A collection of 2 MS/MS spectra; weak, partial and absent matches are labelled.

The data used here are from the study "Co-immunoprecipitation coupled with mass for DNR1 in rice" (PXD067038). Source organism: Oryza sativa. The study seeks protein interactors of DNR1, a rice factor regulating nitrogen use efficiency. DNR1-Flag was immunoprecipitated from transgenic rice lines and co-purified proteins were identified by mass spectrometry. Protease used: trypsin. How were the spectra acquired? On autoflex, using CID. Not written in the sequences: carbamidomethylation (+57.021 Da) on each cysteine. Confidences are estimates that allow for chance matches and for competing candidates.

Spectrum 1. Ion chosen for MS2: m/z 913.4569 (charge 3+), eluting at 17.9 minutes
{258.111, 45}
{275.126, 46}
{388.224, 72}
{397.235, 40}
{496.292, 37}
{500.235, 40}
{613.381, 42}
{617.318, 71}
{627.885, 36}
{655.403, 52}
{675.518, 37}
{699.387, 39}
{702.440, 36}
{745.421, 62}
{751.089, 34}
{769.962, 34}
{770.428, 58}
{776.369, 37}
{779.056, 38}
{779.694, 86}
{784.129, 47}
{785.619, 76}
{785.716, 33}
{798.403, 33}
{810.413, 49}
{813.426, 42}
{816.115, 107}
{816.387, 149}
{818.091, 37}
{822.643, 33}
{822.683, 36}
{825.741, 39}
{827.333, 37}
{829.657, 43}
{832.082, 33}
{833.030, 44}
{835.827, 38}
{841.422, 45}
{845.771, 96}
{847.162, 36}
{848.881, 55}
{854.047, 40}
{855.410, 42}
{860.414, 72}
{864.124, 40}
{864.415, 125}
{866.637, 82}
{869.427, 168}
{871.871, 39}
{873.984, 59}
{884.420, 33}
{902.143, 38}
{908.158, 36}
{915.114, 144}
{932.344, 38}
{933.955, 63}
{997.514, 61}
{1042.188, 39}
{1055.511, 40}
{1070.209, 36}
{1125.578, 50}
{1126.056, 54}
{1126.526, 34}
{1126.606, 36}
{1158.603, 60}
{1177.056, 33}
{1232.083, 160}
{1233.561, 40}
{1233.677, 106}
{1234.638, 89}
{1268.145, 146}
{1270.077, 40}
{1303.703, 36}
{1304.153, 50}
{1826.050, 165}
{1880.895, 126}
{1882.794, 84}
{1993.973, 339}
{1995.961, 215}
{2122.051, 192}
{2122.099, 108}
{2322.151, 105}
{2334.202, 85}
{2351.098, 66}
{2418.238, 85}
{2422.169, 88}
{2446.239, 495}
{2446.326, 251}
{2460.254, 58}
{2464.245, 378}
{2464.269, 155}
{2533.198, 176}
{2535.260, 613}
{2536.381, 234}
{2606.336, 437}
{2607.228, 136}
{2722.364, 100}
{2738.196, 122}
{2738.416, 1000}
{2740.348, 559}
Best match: no reliable match

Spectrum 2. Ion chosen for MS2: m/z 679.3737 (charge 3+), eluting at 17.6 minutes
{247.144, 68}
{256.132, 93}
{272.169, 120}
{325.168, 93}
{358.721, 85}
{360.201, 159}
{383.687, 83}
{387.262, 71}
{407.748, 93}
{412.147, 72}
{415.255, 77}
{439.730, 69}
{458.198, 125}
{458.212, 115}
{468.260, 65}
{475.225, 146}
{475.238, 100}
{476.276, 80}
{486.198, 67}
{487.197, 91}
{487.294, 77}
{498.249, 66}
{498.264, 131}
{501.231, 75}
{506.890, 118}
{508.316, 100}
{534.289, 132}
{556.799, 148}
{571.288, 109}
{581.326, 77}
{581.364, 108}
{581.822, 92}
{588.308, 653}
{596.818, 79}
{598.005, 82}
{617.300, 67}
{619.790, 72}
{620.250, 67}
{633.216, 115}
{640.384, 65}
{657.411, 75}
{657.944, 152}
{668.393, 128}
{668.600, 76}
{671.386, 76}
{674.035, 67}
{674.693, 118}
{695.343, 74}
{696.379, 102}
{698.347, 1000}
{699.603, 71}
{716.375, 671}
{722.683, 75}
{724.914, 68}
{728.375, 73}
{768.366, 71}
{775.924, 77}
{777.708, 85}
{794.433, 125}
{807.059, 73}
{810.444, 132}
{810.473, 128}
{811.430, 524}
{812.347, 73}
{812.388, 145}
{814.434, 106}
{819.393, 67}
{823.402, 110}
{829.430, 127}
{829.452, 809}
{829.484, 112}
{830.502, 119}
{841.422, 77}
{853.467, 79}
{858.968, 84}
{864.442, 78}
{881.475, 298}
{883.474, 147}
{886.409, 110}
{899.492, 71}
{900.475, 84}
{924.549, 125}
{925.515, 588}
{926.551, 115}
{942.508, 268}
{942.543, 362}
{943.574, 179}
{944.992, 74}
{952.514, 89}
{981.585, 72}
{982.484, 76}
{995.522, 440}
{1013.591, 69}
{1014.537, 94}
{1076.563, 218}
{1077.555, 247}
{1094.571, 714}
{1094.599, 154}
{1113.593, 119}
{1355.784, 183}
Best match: ILTAT(-18.01)VDNANVLLQIDNAR (doubtful); or ILT(-18.01)ATVDNANVLLQIDNAR (doubtful); or ILTATVD(-18.01)NANVLLQIDNAR (doubtful)
Same sequence; the site is what is uncertain.
Species: Homo sapiens
Peak labels (first sequence):
698.347	y6-H2O
829.452	y7
1094.571	b11
716.375	y6
588.308	y5
925.515	y8-NH3
811.430	y7-H2O
995.522	b10
942.543	y8
881.475	b9
1077.555	b11-NH3
1076.563	b11-H2O
360.201	y3
475.225	y4
810.444	b8
458.198	y4-NH3
571.288	y5-NH3
581.364	b6
256.132	int TAT(-18.01)
864.442	b9-NH3
728.375	y13²⁺